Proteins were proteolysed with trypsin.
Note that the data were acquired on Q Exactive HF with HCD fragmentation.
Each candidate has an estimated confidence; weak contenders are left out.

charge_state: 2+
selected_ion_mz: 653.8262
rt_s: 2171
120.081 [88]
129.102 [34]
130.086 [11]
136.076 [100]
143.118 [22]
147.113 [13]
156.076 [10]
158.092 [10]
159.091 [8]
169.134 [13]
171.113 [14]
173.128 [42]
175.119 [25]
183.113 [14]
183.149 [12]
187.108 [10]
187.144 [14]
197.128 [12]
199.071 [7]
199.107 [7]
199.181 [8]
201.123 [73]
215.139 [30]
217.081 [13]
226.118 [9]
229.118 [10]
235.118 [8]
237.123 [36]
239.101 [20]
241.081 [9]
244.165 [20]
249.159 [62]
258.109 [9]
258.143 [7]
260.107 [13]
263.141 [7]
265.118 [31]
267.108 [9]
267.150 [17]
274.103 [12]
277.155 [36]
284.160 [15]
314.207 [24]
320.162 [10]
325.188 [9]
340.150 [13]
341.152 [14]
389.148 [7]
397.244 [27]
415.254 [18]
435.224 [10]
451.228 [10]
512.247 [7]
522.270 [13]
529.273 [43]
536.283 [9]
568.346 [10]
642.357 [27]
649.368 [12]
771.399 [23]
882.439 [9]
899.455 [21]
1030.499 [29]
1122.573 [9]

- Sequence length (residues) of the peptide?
  A total of 10 residues.

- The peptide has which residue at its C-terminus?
  The residue is arginine (R).

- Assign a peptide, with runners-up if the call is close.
  - YLMQELPQER (confidence 99%)

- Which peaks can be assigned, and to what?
  136.076 -> imm Y, 249.159 -> a2, 529.273 -> y4, 277.155 -> b2, 1030.499 -> y8, 642.357 -> y5, 175.119 -> y1, 771.399 -> y6, 899.455 -> y7, 158.092 -> y1-NH3, 882.439 -> y7-NH3, 389.148 -> internal MQE, 512.247 -> y4-NH3

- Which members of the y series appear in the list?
  y1, y4, y5, y6, y7 and y8.

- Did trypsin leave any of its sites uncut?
  No missed cleavages.